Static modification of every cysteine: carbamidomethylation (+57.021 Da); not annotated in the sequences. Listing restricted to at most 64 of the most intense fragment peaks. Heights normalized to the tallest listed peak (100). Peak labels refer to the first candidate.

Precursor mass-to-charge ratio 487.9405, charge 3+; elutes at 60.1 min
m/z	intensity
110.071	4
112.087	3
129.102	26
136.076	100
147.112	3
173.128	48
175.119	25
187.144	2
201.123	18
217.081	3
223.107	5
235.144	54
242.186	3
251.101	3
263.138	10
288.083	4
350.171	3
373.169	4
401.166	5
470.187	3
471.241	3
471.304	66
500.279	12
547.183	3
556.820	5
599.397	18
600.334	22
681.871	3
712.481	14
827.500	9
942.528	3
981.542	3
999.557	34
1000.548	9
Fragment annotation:
y1: 175.119
y4: 471.304
y5: 599.397
y6: 712.481
y7: 827.500
y8: 942.528
y9: 999.557
y9^2+: 500.279
y10^2+: 556.820
y11^2+: 600.334
y12^2+: 681.871
b2: 263.138
b3: 350.171
y9-H2O: 981.542
a2: 235.144
internal SL-CO: 173.128
internal SL: 201.123
internal YS-CO: 223.107
internal LK: 242.186
internal YS: 251.101
internal GDD: 288.083
internal SLGD: 373.169
internal LGDD: 401.166
imm R-NH3: 112.087
imm Y: 136.076
Best match: VYSLGDDLKPAKR
Match confidence: 99%
Mods: none; Chemical formula: C65H108N18O20; Theoretical neutral mass: 1460.7987 Da; Share of listed intensity explained: 89%; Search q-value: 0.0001; Neutral mass: 1460.800 Da

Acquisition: Proteolysis: trypsin. Which instrument? Q Exactive Plus.